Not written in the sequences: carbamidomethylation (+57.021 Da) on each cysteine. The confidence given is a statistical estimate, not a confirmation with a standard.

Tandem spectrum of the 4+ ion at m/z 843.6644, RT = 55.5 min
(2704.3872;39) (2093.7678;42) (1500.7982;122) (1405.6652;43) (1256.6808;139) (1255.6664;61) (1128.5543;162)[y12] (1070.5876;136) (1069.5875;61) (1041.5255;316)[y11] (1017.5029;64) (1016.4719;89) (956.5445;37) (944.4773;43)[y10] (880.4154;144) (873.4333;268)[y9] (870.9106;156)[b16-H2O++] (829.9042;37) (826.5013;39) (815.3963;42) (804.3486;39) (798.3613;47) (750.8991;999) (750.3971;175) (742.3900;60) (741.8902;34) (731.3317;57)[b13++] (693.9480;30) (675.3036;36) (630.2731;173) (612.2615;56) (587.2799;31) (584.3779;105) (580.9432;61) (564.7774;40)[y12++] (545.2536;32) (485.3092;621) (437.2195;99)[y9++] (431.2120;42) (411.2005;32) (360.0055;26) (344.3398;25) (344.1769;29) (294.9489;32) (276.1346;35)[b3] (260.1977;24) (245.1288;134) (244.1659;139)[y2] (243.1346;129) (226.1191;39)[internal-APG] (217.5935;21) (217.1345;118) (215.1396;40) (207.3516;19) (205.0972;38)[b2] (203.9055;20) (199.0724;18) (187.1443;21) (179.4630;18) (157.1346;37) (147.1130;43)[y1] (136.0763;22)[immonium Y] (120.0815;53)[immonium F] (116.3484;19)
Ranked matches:
  FGAYMQVHIQNDGPVTIELESPAPGTATSDPK picked at isotope +1: highly likely
PTMs: none
Chemical formula: C148H228N38O50S
Monoisotopic mass: 3369.6187 Da
Residues the ladder does not order: F1-G2, Y4-G13, P14-E20, P24-D30

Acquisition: Sample species: Homo sapiens. The proteins had been digested by trypsin. Fragmentation type: HCD.